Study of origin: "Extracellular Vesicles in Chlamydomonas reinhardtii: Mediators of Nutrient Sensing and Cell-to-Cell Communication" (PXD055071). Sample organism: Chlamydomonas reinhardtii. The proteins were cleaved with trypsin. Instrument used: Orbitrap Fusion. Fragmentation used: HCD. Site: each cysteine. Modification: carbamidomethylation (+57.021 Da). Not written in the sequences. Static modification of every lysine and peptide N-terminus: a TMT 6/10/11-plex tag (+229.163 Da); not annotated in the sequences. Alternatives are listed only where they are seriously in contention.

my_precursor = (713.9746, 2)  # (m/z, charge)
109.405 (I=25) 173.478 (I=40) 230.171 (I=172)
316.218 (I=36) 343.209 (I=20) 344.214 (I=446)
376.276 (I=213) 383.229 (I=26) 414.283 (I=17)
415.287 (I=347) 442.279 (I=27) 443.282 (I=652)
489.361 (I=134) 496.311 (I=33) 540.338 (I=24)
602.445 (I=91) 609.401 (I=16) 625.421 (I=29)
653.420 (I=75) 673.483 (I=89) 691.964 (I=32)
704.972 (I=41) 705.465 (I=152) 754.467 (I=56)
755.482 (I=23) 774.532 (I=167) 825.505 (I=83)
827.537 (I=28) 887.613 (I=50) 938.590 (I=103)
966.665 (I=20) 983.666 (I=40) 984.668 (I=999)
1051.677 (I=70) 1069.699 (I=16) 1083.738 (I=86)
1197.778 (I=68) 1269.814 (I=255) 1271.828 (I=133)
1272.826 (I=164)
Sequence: NVPITALLK
Assignment confidence: 99%
Other candidates: none in contention
Theoretical neutral mass: 1425.9325 Da
Intensity explained: 83%
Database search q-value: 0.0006
Protein match: Uncharacterized protein (CHLRE_07g321400v5, A0A2K3DJ22)
Observed mass: 1425.935 Da
Fragment assignments: y1 = 376.276, y2 = 489.361, y3 = 602.445, y4 = 673.483, y5 = 774.532, y6 = 887.613, y7 = 984.668, y8 = 1083.738, b1 = 344.214, b2 = 443.282, b3 = 540.338, b4 = 653.420, b5 = 754.467, b6 = 825.505, b7 = 938.590, b8 = 1051.677, y7-H2O = 966.665, a1 = 316.218, a2 = 415.287, a4 = 625.421, precursor-H2O^2 = 704.972, precursor-NH3^2 = 705.465, internal PITA = 383.229, internal PITAL = 496.311, internal PITALL = 609.401, intact tag = 230.171